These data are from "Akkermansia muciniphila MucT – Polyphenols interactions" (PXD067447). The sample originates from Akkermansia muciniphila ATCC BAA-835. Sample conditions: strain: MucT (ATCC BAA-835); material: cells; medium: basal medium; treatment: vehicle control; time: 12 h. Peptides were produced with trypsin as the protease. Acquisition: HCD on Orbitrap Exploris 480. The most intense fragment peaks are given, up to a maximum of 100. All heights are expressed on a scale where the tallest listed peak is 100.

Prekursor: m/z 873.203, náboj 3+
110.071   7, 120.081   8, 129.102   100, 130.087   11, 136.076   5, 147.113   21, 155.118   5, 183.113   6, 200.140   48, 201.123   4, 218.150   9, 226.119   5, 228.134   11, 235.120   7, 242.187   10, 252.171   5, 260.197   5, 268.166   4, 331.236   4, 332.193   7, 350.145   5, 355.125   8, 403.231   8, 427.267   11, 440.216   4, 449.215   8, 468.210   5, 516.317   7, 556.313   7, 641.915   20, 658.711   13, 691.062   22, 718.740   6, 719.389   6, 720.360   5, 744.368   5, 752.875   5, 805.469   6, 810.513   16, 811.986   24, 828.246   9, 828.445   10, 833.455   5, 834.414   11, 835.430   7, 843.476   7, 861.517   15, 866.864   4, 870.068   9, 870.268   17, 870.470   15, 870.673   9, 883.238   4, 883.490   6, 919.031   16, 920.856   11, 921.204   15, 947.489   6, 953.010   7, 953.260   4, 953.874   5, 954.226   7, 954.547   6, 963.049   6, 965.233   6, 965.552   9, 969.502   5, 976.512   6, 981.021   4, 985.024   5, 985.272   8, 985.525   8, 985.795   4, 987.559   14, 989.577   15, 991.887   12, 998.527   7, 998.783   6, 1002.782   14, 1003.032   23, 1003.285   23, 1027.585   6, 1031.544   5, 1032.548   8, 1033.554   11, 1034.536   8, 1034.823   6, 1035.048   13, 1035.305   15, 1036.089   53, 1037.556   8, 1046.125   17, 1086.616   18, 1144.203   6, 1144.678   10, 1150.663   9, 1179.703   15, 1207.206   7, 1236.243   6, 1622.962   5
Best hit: TVLPSVRLEIIRVPGAFEIPVAIK
P(correct): 0.90
PTMs: none
Elemental formula: C123H209N31O31
Calculated monoisotopic mass: 2616.5731 Da
Intensity explained: 21%
Bonds covered: 6 of 23
Protein match: 6,7-dimethyl-8-ribityllumazine synthase (ribH, B2UNE9)
Position in protein: 43-66
Organism: Akkermansia muciniphila
Fragment assignments: 147.11 (y1) | 260.20 (y2) | 331.24 (y3) | 201.12 (b2) | 989.58 (b18++) | 1046.13 (b19++) | 1179.70 (b22++) | 1236.24 (b23++) | 129.10 (y1-H2O) | 130.09 (y1-NH3) | 242.19 (y2-H2O) | 1027.59 (y10-NH3) | 183.11 (b2-H2O) | 120.08 (imm. F)